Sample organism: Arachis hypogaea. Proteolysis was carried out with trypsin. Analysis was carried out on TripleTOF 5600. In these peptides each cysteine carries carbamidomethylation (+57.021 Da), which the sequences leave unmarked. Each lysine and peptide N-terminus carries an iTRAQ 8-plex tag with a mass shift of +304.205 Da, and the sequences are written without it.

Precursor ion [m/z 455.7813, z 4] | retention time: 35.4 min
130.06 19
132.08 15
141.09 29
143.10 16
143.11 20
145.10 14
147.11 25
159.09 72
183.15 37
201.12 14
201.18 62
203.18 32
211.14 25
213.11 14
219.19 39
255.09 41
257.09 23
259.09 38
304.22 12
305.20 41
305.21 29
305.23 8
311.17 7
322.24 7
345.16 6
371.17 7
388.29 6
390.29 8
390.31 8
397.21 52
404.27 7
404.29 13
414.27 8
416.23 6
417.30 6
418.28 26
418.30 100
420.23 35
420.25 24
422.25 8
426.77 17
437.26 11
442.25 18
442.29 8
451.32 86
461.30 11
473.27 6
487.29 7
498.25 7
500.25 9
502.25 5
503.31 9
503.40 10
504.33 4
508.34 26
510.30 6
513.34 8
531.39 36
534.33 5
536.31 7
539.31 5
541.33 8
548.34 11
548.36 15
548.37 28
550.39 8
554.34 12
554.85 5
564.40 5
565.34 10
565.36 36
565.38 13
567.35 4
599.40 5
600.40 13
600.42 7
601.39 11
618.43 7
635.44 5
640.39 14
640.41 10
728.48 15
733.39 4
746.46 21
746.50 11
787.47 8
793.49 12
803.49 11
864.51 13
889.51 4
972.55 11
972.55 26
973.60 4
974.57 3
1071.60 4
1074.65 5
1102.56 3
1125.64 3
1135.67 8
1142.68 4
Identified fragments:
internal-PLAD	397.21
b1	418.30
y1	451.32
y2	508.34
b2	531.39
y3-NH3	548.34
y3	565.36
b3-H2O	600.40
y5	793.49
y6	864.51
y8	1074.65
b8-NH3	1125.64
b8	1142.68
Candidates:
* ILSQPLADIGGK (confident, 99%)
Formula: C68[13C]14H142N20[15N]2O23; Calculated mass: 1819.1029 Da; Explained intensity: 24%; Neutral mass: 1819.096 Da